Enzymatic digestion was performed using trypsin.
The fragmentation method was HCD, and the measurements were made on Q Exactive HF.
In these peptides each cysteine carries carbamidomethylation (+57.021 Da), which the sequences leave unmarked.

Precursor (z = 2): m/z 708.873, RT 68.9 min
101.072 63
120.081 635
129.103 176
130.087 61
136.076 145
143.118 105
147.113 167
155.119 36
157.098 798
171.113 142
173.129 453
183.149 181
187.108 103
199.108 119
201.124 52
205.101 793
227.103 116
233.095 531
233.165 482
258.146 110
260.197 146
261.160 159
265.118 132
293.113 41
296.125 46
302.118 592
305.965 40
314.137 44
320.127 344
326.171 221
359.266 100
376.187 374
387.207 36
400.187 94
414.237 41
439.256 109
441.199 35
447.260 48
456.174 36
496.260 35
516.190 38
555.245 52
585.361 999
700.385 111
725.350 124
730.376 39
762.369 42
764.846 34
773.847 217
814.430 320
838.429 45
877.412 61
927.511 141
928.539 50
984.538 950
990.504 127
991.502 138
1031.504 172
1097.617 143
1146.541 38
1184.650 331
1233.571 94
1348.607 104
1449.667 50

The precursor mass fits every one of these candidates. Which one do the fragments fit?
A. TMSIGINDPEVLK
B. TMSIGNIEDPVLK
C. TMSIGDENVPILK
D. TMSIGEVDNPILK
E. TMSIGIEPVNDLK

The answer is A.

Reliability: 99%
Fragment matches: y1-H2O = 129.10, y1-NH3 = 130.09, IG-CO internal = 143.12, y1 = 147.11, IG internal = 171.11, SI-CO internal = 173.13, PE-CO internal = 199.11, SI internal = 201.12, a2 = 205.10, PE internal = 227.10, b2 = 233.10, SIG internal = 258.15, y2 = 260.20, b3-H2O = 302.12, b3 = 320.13, PEV internal = 326.17, y3 = 359.27, PEVL internal = 439.26, DPEV internal = 441.20, NDPE internal = 456.17, y5 = 585.36, y6 = 700.39, y7 = 814.43, y8 = 927.51, y9 = 984.54, y10 = 1097.62, y11 = 1184.65